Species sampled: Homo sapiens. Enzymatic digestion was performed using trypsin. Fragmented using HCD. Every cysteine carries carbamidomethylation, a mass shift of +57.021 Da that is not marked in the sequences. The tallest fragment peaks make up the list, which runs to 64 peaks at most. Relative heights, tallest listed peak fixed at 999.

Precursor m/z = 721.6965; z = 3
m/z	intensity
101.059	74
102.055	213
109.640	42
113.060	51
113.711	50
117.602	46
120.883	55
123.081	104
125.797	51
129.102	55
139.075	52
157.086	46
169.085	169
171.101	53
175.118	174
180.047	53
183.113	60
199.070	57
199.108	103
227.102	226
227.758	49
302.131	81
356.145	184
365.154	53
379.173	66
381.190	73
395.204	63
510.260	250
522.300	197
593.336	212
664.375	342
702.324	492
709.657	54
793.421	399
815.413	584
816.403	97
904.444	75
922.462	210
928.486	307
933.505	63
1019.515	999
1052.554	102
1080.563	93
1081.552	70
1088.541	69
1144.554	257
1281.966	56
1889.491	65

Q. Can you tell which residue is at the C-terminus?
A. R, that is, arginine.

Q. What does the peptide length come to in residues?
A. It has 18 residues.

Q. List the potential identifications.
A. (ac)-M(ox)ERQVLLSEPEEAAALYR
ID confidence: 0.99

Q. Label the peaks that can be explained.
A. 102.06 imm(E), 175.12 y_1, 199.11 internal EP-28, 227.10 internal EP, 302.13 b_4^2, 356.15 internal EPE, 510.26 y_9^2, 522.30 y_4, 593.34 y_5, 664.38 y_6, 702.32 b_5, 793.42 y_7, 815.41 b_6, 904.44 y_8-18, 922.46 y_8, 928.49 b_7, 1019.52 y_9, 1080.56 b_9-64, 1144.55 b_9

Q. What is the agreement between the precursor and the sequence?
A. m/z calculated: 721.6965. Resulting error: 0.0 ppm.

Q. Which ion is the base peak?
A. m/z 1019.515, ion y_9, the last 9 residues (PEEAAALYR), charge 1+.

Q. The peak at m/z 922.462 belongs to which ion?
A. It is y_8 at m/z 922.462: the last 8 residues (EEAAALYR), charge 1+.